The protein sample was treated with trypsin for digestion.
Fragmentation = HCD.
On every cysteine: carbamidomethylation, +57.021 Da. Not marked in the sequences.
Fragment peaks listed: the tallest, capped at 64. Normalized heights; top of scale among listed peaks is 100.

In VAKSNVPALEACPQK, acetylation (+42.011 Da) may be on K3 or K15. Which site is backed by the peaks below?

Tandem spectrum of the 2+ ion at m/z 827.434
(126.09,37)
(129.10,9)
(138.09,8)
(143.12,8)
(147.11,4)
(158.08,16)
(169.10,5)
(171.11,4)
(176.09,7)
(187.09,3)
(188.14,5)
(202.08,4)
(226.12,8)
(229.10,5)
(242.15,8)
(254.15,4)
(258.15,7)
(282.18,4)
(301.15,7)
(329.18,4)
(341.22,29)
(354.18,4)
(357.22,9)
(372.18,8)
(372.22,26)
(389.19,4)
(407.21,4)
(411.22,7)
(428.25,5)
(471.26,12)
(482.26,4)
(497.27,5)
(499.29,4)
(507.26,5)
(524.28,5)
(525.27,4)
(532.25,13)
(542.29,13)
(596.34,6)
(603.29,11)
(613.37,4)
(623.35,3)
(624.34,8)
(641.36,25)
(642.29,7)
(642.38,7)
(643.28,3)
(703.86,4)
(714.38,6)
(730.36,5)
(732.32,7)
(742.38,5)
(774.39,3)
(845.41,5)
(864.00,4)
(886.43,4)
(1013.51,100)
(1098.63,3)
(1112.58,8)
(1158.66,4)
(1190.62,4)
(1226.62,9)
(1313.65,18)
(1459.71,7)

Checked against b3 at 341.22, y3 at 372.22 and y9 at 1013.51: K3 fits, no fit for K15. The residue carrying it is K3: VAK[+42.0106]SNVPALEACPQK.

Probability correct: 90%
Fragment assignments: immonium K(ac)-NH3 126.09, y1-H2O 129.10, a2 143.12, y1 147.11, PA internal 169.10, b2 171.11, SN internal 202.08, PQ internal 226.12, AK[+42.0106] internal 242.15, y2-NH3 258.15, PAL internal 282.18, SNV internal 301.15, AK[+42.0106]S internal 329.18, b3 341.22, K[+42.0106]SN-H2O internal 354.18, K[+42.0106]SN internal 372.18, y3 372.22, b4-NH3 411.22, b4 428.25, K[+42.0106]SNV internal 471.26, PALEA internal 482.26, y9²⁺ 507.26, b5-H2O 524.28, b5-NH3 525.27, y4 532.25, b5 542.29, y5 603.29, a6 613.37, b6-H2O 623.35, b6-NH3 624.34, b6 641.36, PALEAC internal 642.29, y13²⁺ 742.38, y7 845.41, y9 1013.51, y10 1112.58, y11 1226.62, y12 1313.65